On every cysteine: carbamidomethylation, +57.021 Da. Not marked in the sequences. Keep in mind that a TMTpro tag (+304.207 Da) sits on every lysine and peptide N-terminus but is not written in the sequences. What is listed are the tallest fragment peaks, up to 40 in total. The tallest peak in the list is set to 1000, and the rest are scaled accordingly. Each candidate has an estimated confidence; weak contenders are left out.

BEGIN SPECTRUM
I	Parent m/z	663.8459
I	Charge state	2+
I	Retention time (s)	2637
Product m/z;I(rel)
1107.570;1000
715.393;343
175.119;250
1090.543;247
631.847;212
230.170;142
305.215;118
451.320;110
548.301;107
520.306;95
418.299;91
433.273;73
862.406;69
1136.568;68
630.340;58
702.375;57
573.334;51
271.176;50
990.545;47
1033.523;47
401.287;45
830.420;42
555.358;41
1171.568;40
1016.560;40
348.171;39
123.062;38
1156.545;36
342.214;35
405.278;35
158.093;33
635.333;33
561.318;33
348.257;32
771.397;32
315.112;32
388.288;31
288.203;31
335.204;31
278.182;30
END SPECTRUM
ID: QDM[Oxidation]ACLIR - confident
PTMs: oxidation on M3 | Mass error: +1.2 ppm | Backbone bonds with an ion: 6 of 7 | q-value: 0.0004 | Order taken from the database: M3-A4
Annotated peaks: y1-NH3 at 158.093, y1 at 175.119, y2-NH3 at 271.176, y2 at 288.203, cleaved tag at 305.215, y3 at 401.287, a1 at 405.278, b1 at 433.273, a2 at 520.306, b2 at 548.301, y4 at 561.318, parent-CH4SO++ at 631.847, b4-CH4SO at 702.375, y6-CH4SO at 715.393, y7-CH4SO at 830.420, b5-CH4SO at 862.406

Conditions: The sample originates from Rattus norvegicus. Digestion enzyme: trypsin. MS2 spectra: HCD, acquired on Q Exactive HF.